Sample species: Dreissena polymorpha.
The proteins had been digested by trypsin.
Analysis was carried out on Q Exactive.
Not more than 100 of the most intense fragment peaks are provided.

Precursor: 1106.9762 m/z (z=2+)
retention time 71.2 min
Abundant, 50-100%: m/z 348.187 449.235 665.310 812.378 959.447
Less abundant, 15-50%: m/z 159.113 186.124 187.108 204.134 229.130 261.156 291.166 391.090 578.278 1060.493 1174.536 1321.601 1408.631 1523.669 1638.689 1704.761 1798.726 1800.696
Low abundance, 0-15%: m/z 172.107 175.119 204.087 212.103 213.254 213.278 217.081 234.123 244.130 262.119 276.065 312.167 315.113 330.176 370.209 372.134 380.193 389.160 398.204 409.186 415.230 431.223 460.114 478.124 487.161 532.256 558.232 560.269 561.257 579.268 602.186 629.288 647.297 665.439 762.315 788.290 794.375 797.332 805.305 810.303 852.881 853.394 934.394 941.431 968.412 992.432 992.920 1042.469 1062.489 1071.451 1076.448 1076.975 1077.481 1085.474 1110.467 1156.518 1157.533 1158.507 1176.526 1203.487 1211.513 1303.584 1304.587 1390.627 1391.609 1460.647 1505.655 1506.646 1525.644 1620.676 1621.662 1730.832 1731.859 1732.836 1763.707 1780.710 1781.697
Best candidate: SVGK[Carbamyl]C[Carbamidomethyl]DDSFNTFFSETGSGK
Posterior probability: 90%
Source protein: Tubulin alpha chain (DPMN_058801, A0A9D4C2S2)
Measured neutral mass: 2211.938 Da
Ions assigned: 159.113 (a_2), 186.124 (y_2-H2O), 187.108 (b_2), 204.134 (y_2), 217.081 (SE internal), 229.130 (GK[Carbamyl] internal), 234.123 (FN-CO internal), 244.130 (b_3), 262.119 (FN internal), 276.065 (C[Carbamidomethyl]D internal), 291.166 (y_3), 330.176 (y_4-H2O), 348.187 (y_4), 389.160 (GK[Carbamyl]C[Carbamidomethyl] internal), 391.090 (C[Carbamidomethyl]DD internal), 398.204 (b_4-NH3), 415.230 (b_4), 431.223 (y_5-H2O), 449.235 (y_5), 478.124 (C[Carbamidomethyl]DDS internal), 558.232 (b_5-NH3), 560.269 (y_6-H2O), 578.278 (y_6), 647.297 (y_7-H2O), 665.310 (y_7), 788.290 (b_7-NH3), 794.375 (y_8-H2O), 812.378 (y_8), 941.431 (y_9-H2O), 959.447 (y_9), 1060.493 (y_10), 1156.518 (y_11-H2O), 1174.536 (y_11), 1303.584 (y_12-H2O), 1304.587 (y_12-NH3), 1321.601 (y_12), 1390.627 (y_13-H2O), 1391.609 (y_13-NH3), 1408.631 (y_13), 1505.655 (y_14-H2O), 1506.646 (y_14-NH3), 1523.669 (y_14), 1620.676 (y_15-H2O), 1621.662 (y_15-NH3), 1638.689 (y_15), 1780.710 (y_16-H2O), 1781.697 (y_16-NH3), 1798.726 (y_16)